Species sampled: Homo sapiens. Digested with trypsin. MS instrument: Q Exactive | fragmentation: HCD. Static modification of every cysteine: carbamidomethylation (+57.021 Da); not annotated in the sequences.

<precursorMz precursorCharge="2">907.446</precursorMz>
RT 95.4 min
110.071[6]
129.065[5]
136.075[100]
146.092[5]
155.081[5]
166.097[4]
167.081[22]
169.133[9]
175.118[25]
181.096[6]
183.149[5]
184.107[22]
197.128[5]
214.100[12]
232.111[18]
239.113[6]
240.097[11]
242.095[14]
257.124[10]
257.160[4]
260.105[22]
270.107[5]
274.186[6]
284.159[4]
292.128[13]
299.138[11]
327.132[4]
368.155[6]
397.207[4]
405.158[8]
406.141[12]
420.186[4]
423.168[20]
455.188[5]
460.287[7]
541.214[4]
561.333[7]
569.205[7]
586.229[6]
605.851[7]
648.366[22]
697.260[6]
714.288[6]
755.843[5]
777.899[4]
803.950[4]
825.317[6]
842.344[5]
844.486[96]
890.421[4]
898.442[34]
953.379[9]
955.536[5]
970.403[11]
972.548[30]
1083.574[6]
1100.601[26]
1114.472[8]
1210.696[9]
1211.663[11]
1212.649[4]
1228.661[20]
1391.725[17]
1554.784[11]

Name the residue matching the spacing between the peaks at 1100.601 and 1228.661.
The peaks are 128.060 apart, matching glutamine (Q) with residue mass 128.059.

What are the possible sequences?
{"QMYYQQQPVSTSVVR": "99%"}

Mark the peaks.
136.08 -> Imm-Y, 169.13 -> PV-CO internal, 175.12 -> y1, 197.13 -> PV internal, 232.11 -> a2, 242.10 -> b2-H2O, 257.12 -> QQ internal, 257.16 -> y2-NH3, 260.11 -> b2, 274.19 -> y2, 284.16 -> PVS internal, 292.13 -> YQ internal, 299.14 -> YY-CO internal, 327.13 -> YY internal, 405.16 -> b3-H2O, 406.14 -> b3-NH3, 420.19 -> YQQ internal, 423.17 -> b3, 455.19 -> YYQ internal, 460.29 -> y4, 561.33 -> y5, 569.21 -> b4-NH3, 586.23 -> b4, 648.37 -> y6, 697.26 -> b5-NH3, 714.29 -> b5, 777.90 -> y13(2+), 825.32 -> b6-NH3, 842.34 -> b6, 844.49 -> y8, 898.44 -> parent-H2O(2+), 953.38 -> b7-NH3, 970.40 -> b7, 972.55 -> y9, 1083.57 -> y10-NH3, 1100.60 -> y10, 1228.66 -> y11, 1391.73 -> y12, 1554.78 -> y13

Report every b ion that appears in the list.
b2, b3, b4, b5, b6 and b7.

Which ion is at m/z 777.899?
That peak, m/z 777.899, is y13(2+): the last 13 residues (YYQQQPVSTSVVR), charge 2+.

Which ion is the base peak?
m/z: 136.075 | Ion: Imm-Y | Description: the immonium ion of tyrosine